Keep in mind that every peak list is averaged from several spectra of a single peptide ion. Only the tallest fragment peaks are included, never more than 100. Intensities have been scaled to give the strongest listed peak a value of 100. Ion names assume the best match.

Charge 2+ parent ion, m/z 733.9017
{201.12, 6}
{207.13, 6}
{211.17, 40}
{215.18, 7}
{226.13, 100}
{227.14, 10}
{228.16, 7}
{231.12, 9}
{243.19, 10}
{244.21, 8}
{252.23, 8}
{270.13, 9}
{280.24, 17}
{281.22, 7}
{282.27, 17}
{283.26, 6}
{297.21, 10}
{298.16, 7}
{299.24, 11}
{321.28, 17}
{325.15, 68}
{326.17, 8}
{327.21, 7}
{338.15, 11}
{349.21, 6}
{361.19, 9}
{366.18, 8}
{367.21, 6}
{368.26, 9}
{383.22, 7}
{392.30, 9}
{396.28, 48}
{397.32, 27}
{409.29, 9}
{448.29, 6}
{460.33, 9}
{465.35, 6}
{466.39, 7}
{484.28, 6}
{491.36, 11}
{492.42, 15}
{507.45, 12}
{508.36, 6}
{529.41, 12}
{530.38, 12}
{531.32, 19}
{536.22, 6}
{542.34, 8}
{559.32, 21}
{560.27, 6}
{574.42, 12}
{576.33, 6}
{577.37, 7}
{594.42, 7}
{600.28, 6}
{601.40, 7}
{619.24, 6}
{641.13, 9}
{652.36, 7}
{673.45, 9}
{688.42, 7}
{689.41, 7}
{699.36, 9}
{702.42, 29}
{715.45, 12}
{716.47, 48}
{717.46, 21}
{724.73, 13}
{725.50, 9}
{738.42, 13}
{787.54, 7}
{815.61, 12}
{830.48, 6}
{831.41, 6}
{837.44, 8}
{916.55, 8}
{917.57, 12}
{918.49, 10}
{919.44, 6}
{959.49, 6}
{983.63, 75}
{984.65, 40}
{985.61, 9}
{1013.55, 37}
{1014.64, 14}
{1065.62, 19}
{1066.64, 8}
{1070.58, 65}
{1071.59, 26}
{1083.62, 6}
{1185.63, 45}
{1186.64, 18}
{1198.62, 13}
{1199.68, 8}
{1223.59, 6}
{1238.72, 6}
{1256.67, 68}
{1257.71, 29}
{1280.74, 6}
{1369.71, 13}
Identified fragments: y12 at 1256.67, y10 at 1070.58, y11 at 1185.63, b2 at 211.17, y9 at 1013.55, y6 at 702.42, y12 M+1 at 1257.71, y10 M+1 at 1071.59, y11 M+1 at 1186.64, b3 at 282.27, y9 M+1 at 1014.64, p-H2O(2+) at 724.73, y13 at 1369.71, y9(2+) at 507.45, y5 at 574.42, y7 at 815.61, y4 at 460.33, y2-H2O at 270.13, y8 at 916.55, b7 at 652.36, y12-H2O at 1238.72
Suggested sequence: PLADGPTIQNATLR
Assignment confidence: 0.99
Matched intensity: 32%
Species: Escherichia coli
Stretches of unproven order: A11-R14

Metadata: Taxonomy: Escherichia coli. The fragmentation method was HCD. Expect fragment mass errors of up to 0.5 m/z.